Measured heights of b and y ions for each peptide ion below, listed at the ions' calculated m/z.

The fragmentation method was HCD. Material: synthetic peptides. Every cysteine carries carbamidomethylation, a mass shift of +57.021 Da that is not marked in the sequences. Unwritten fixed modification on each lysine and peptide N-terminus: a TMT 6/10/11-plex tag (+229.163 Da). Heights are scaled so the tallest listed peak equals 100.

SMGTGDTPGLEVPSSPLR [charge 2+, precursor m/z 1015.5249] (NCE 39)
175.12,38 = y1+
317.20,54 = b1+
385.26,16 = y3+
448.24,26 = b2+
472.29,9 = y4+
499.29,2 = y9++
505.26,18 = b3+
559.32,3 = y5+
606.31,14 = b4+
656.37,43 = y6+
663.33,7 = b5+
755.44,38 = y7+
778.36,100 = b6+
879.41,28 = b7+
884.48,6 = y8+
997.57,3 = y9+
1033.48,11 = b9+
1054.59,4 = y10+
1146.57,5 = b10+
1151.64,28 = y11+
1252.69,41 = y12+
1275.61,18 = b11+
1374.68,6 = b12+
1424.74,5 = y14+
1525.79,3 = y15+
1582.81,4 = y16+

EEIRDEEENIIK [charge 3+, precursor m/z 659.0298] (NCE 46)
359.21,45 = b1+
376.28,100 = y1+
379.22,10 = b4++
436.74,27 = b5++
488.26,94 = b2+
489.36,59 = y2+
501.26,12 = b6++
565.78,15 = b7++
601.34,33 = b3+
602.44,10 = y3+
630.30,24 = b8++
687.32,39 = b9++
716.49,6 = y4+
743.86,3 = b10++
757.44,4 = b4+
845.53,2 = y5+
872.47,5 = b5+
974.57,1 = y6+
1001.51,2 = b6+
1130.55,5 = b7+
1259.60,5 = b8+
1373.64,11 = b9+

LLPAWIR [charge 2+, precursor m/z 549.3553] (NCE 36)
175.12,86 = y1+
288.20,7 = y2+
321.69,1 = y5++
343.25,71 = b1+
456.34,75 = b2+
474.28,2 = y3+
545.32,2 = y4+
553.39,2 = b3+
624.43,100 = b4+
642.37,67 = y5+
755.46,48 = y6+
810.51,69 = b5+
923.59,16 = b6+

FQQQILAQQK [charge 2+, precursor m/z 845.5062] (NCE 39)
376.28,53 = y1+
377.24,65 = b1+
504.33,48 = y2+
505.30,57 = b2+
632.39,42 = y3+
633.36,53 = b3+
703.43,64 = y4+
761.41,100 = b4+
816.51,52 = y5+
874.50,71 = b5+
929.60,22 = y6+
987.58,44 = b6+
1057.66,11 = y7+
1058.62,30 = b7+
1185.72,7 = y8+
1186.68,14 = b8+
1313.77,7 = y9+
1314.74,5 = b9+

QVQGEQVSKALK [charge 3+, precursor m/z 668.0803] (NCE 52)
358.23,100 = b1+
376.28,35 = y1+
457.30,29 = b2+
489.36,13 = y2+
502.85,1 = y5++
560.40,13 = y3+
585.36,14 = b3+
642.38,10 = b4+
771.42,15 = b5+
899.48,8 = b6+
998.55,2 = b7+
1004.69,1 = y5+
1085.58,1 = b8+

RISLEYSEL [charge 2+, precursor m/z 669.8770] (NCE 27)
132.10,5 = y1+
261.14,3 = y2+
348.18,5 = y3+
350.24,2 = b4++
386.27,3 = b1+
414.76,24 = b5++
496.29,11 = b6++
499.36,2 = b2+
511.24,3 = y4+
539.81,22 = b7++
586.39,2 = b3+
604.33,100 = b8++
699.47,3 = b4+
828.51,7 = b5+
991.58,6 = b6+
1078.61,5 = b7+
1207.65,3 = b8+

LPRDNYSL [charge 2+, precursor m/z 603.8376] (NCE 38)
132.10,22 = y1+
219.13,49 = y2+
343.25,99 = b1+
356.22,96 = b4++
413.24,37 = b5++
440.31,4 = b2+
494.77,21 = b6++
538.29,55 = b7++
596.41,3 = b3+
711.44,7 = b4+
825.48,10 = b5+
864.42,100 = y7+
988.54,4 = b6+

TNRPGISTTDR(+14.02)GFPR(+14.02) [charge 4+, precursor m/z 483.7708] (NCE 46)
143.60,2 = y2++
189.13,81 = y1+
217.13,2 = y3++
286.19,49 = y2+
301.18,17 = b3++
330.70,68 = y5++
331.22,57 = b1+
378.22,17 = b5++
388.21,4 = y6++
393.22,3 = y10+++
433.26,21 = y3+
434.76,11 = b6++
438.74,6 = y7++
445.26,41 = b2+
478.28,6 = b7++
481.60,3 = b11+++
489.26,7 = y8++
490.28,100 = y4+
500.61,4 = b12+++
528.80,7 = b8++
532.78,31 = y9++
579.33,8 = b9++
589.32,8 = y10++
617.83,19 = y11++
636.84,17 = b10++
666.36,29 = y12++

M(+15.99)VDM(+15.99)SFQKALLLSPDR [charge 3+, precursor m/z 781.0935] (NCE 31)
175.12,100 = y1+
377.21,11 = b1+
387.20,11 = y3+
474.23,22 = y4+
591.30,22 = b3+
685.42,11 = y10++
700.40,11 = y6+
758.96,22 = y11++
764.90,11 = b9++
813.48,11 = y7+
821.44,22 = b10++
875.99,33 = y13++
877.98,11 = b11++
884.52,22 = y8+
934.52,22 = b12++
978.04,11 = b13++
1084.08,33 = b15++

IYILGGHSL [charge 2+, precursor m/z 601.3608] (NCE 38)
110.07,100 = imm(H)
132.10,2 = y1+
219.13,5 = y2+
343.25,17 = b1+
356.19,7 = y3+
413.21,2 = y4+
470.24,3 = y5+
492.30,15 = b7++
506.32,26 = b2+
535.81,18 = b8++
583.32,3 = y6+
619.40,35 = b3+
732.49,19 = b4+
789.51,24 = b5+
846.53,67 = b6+
859.47,1 = y8+

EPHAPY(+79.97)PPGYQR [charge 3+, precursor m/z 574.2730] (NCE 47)
175.12,29 = y1+
297.17,45 = b3++
303.18,5 = y2+
310.66,13 = y5++
332.68,11 = b4++
359.21,100 = b1+
381.21,3 = b5++
456.27,62 = b2+
466.24,5 = y3+
502.73,8 = b6++
523.26,17 = y4+
529.23,3 = y8++
551.25,2 = b7++
593.32,39 = b3+
620.32,57 = y5+
664.36,11 = b4+
717.37,60 = y6+
960.40,7 = y7+
1057.45,6 = y8+
1128.49,2 = y9+

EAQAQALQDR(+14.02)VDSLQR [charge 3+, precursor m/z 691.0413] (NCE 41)
175.12,87 = y1+
303.18,10 = y2+
359.21,41 = b1+
416.26,7 = y3+
430.25,34 = b2+
444.26,44 = y7++
501.77,3 = y8++
503.29,100 = y4+
558.31,76 = b3+
565.80,1 = y9++
618.32,23 = y5+
622.34,3 = y10++
629.35,47 = b4+
657.86,4 = y11++
677.87,4 = b10++
717.39,19 = y6+
721.89,3 = y12++
757.40,44 = b5+
784.92,40 = b12++
821.44,4 = y14++
828.44,49 = b6+
856.96,12 = y15++
884.97,5 = b14++
887.51,3 = y7+
941.53,9 = b7+
949.00,6 = b15++
1069.58,3 = b8+
1184.61,7 = b9+

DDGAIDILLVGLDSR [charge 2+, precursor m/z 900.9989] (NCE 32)
262.15,100 = y2+
345.20,11 = b1+
460.22,44 = b2+
547.28,11 = y5+
588.28,11 = b4+
816.39,44 = b6+
929.48,11 = b7+
985.60,22 = y9+
1042.56,11 = b8+
1341.77,11 = y13+